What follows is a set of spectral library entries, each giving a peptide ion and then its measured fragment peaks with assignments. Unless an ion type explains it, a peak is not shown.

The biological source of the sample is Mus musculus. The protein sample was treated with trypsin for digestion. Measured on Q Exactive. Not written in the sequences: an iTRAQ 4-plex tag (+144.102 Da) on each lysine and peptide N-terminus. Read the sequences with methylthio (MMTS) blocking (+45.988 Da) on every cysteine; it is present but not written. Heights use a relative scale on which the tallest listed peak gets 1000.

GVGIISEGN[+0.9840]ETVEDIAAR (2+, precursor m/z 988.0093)
1) 175.119  194 [y1]
2) 202.130  168 [b1]
3) 273.204  154 [a2]
4) 301.199  150 [b2]
5) 317.194  60 [y3]
6) 358.221  1000 [b3]
7) 430.278  535 [y4]
8) 443.310  551 [a4]
9) 471.306  778 [b4]
10) 545.305  122 [y5]
11) 584.390  184 [b5]
12) 653.411  65 [b6-H2O]
13) 671.422  47 [b6]
14) 874.464  114 [y8]
15) 985.497  82 [y9-H2O]
16) 1003.506  510 [y9]
17) 1118.535  96 [y10]
18) 1175.554  208 [y11]
19) 1304.601  52 [y12]
20) 1391.632  272 [y13]
21) 1504.713  151 [y14]
Posterior probability: 0.99